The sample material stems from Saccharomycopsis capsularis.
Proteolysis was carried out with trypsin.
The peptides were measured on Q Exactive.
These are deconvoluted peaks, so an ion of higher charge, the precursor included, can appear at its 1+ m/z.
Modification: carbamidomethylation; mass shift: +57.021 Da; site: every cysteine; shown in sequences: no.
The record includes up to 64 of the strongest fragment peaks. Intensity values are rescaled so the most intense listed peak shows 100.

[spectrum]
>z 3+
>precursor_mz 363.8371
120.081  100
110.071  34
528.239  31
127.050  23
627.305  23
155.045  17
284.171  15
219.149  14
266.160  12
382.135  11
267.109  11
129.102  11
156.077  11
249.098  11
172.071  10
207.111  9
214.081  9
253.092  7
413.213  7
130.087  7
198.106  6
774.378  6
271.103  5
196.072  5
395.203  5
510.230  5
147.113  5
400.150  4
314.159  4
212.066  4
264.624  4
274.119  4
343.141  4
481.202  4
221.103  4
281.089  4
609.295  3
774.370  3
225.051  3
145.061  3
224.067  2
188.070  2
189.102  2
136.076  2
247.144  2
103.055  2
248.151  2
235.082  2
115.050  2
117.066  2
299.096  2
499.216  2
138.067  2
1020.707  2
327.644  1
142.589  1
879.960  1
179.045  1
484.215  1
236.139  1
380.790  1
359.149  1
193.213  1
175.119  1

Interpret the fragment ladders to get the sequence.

Precursor neutral mass is 1088.489 Da (m/z 363.8371, charge state 3+).

Stepping through the y ions from the C-terminus, beginning from water plus a proton (19.018):
y1 147.113: +128.095 = K
y2 284.171: +137.058 = H
y3 413.213: +129.042 = E
y4 528.239: +115.026 = D
y5 627.305: +99.066 = V
y6 774.378: +147.073 = F
Gap from the last y ion to MH+: 315.12 = a gap that may be E + W (this step gives no order)

The steps fix {315.12}FVDEHK, where a mass stands for residues that they leave open.

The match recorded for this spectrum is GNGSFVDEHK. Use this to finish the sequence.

GNGS accounts for the 315.12 gap (calc. 315.118).
The whole peptide comes to 1088.489 Da, against 1088.489 measured.

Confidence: confident, 99%
Interpreted peaks: 110.071 immonium H, 117.066 internal GS-CO, 120.081 immonium F, 127.050 internal GS-H2O, 129.102 y1-H2O, 130.087 y1-NH3, 142.589 y2++, 145.061 internal GS, 147.113 y1, 155.045 b2-NH3, 172.071 b2, 198.106 y3-H2O++, 207.111 y3++, 212.066 b3-NH3, 219.149 internal FV-CO, 247.144 internal FV, 249.098 internal EH-H2O, 264.624 y4++, 266.160 y2-H2O, 267.109 internal EH, 284.171 y2, 299.096 b4-NH3, 314.159 y5++, 382.135 internal DEH, 395.203 y3-H2O, 413.213 y3, 481.202 internal VDEH, 510.230 y4-H2O, 528.239 y4, 609.295 y5-H2O, 627.305 y5, 774.378 y6